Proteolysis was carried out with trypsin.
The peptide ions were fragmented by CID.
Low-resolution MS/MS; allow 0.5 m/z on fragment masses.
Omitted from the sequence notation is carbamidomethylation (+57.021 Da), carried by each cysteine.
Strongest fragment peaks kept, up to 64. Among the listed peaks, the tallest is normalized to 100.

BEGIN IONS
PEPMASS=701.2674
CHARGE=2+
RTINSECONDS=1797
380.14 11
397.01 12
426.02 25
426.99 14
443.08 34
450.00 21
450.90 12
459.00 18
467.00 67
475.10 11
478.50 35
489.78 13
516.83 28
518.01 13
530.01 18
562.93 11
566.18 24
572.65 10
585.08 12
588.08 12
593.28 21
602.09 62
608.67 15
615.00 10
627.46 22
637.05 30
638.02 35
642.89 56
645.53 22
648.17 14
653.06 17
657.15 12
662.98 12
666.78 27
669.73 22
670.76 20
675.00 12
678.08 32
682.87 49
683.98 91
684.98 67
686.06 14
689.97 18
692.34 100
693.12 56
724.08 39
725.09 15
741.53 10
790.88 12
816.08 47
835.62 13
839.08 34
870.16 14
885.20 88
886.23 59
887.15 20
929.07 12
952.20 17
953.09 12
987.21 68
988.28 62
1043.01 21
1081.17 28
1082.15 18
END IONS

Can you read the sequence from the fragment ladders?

From precursor m/z 701.2674 and charge 2+, the neutral mass comes to 1400.520 Da.

Start at 19.018 (water plus a proton) and follow the y series from the C-terminus:
y ion 467.00: +447.98 = unidentified residues
y ion 566.18: +99.18 = V
y ion 637.05: +70.87 = A
y ion 724.08: +87.03 = S
y ion 839.08: +115.00 = D
y ion 952.20: +113.12 = L/I
y ion 1081.17: +128.97 = E
Intact peptide (MH+) less the final y ion: 320.36 = a gap consistent with C(+57.02) + C(+57.02)

Series: b; read from: N-terminus; start: a proton (1.007):
b ion 450.00: +448.99 = unidentified residues
b ion 562.93: +112.93 = L/I
b ion 678.08: +115.15 = D

These singly charged ions give only part of the sequence: [320.36 Da]ELDSAV[447.98 Da]. Mass does not tell L from I, so L stands for either.

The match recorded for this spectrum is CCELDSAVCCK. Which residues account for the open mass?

C(+57.02)C(+57.02) weighs 320.061, for the gap of 320.36.
C(+57.02)C(+57.02)K weighs 448.156, for the gap of 447.98.
Peptide mass: 1400.519 Da (calculated).

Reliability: very high, 99%
What each peak is: 450.00 (b3); 467.00 (y3); 562.93 (b4); 566.18 (y4); 637.05 (y5); 678.08 (b5); 692.34 (prec-H2O(2+)); 724.08 (y6); 725.09 (y6 isotope); 839.08 (y7); 952.20 (y8); 953.09 (y8 isotope); 1081.17 (y9); 1082.15 (y9 isotope)